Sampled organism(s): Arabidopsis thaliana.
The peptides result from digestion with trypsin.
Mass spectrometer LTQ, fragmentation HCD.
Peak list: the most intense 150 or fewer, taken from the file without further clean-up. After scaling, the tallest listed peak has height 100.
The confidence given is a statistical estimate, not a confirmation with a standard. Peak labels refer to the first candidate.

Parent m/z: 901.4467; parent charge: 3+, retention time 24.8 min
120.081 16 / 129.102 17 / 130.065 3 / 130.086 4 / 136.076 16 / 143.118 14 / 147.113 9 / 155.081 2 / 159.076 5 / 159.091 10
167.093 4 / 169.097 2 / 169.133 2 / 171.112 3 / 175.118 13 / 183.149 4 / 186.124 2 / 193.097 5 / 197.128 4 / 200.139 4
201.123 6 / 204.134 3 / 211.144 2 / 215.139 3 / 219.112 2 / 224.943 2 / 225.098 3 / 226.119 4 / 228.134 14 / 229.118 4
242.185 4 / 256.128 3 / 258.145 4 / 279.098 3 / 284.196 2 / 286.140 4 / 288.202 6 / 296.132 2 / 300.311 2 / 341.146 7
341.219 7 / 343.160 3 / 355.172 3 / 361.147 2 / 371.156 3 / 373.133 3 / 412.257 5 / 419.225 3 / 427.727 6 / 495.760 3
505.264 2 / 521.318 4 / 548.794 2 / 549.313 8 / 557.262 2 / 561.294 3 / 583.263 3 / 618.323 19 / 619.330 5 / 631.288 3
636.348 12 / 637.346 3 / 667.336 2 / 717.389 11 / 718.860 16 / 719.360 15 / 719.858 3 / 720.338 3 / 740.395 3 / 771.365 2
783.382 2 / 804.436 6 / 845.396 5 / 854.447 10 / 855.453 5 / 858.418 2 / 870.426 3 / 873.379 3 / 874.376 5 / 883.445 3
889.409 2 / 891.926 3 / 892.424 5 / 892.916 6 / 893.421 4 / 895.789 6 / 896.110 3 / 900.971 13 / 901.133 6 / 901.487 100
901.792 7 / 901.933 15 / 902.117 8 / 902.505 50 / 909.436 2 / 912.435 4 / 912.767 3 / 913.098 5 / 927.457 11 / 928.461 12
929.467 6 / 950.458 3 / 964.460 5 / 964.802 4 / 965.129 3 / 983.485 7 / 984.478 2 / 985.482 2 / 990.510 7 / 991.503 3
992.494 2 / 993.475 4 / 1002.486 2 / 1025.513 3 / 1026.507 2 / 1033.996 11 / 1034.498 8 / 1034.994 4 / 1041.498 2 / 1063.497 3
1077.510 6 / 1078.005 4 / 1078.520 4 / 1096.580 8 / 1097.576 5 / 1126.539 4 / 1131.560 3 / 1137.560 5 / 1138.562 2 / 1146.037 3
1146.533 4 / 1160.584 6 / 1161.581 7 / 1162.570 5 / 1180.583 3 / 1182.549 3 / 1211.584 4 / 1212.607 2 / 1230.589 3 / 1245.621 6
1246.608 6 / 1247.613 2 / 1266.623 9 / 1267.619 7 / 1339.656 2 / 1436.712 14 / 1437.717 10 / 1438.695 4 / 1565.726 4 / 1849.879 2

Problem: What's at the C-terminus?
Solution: R = arginine.

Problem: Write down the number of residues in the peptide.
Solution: 24 residues long.

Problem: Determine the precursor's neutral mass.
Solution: 2701.318 Da; that is (m/z − 1.00728) times 3.

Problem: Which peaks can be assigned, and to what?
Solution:
- 618.323: y6
- 120.081: immonium F
- 718.860: y13 2+
- 719.360: y13 2+ M+1
- 228.134: b2
- 1436.712: y13
- 143.118: a1
- 175.118: y1
- 636.348: b6
- 1033.996: y18 2+
- 717.389: y7
- 854.447: y8
- 1437.717: y13 M+1
- 159.091: immonium W
- 1266.623: b11
- 1096.580: y10
- 1034.498: y18 2+ M+1
- 549.313: b5
- 341.219: b3
- 1267.619: b11 M+1
- 341.146: internal-PQD
- 983.485: y9
- 990.510: b9
- 1077.510: y19 2+
- 804.436: b8
- 201.123: internal-SI
- 427.727: y8 2+
- 1097.576: y10 M+1
- 412.257: b4
- 619.330: y6 M+1
- 855.453: y8 M+1
- 229.118: internal-DL
- 1034.994: y18 2+ M+2
- 1211.584: y11
- 521.318: a5
- 200.139: a2
- 258.145: internal-GSI
- 226.119: internal-PQ
- 1078.005: y19 2+ M+1
- 1146.533: y20 2+ M+1
- 993.475: b17 2+
- 1565.726: y14
- 631.288: internal-PAWFE
- 719.858: y13 2+ M+2
- 1146.037: y20 2+
- 561.294: y5
- 637.346: b6 M+1
- 495.760: b9 2+
- 225.098: internal-HS
- 171.112: b1
- 256.128: internal-SPA
- 355.172: internal-PAW
- 296.132: internal-AHS
- 985.482: y17 2+
- 548.794: y10 2+
- 783.382: y14 2+
- 1339.656: y12
- 169.097: internal-PA

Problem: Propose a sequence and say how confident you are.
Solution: (+57.02)-IGIAHSPAWFEPQDLEHVGGSIER
Probability correct: 0.90

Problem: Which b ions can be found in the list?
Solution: b1, b2, b3, b4, b5, b6, b8, b9, b11 and b17.

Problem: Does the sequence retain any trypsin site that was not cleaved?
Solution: None.

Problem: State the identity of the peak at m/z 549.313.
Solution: m/z 549.313, ion b5, the first 5 residues (IGIAH), charge 1+.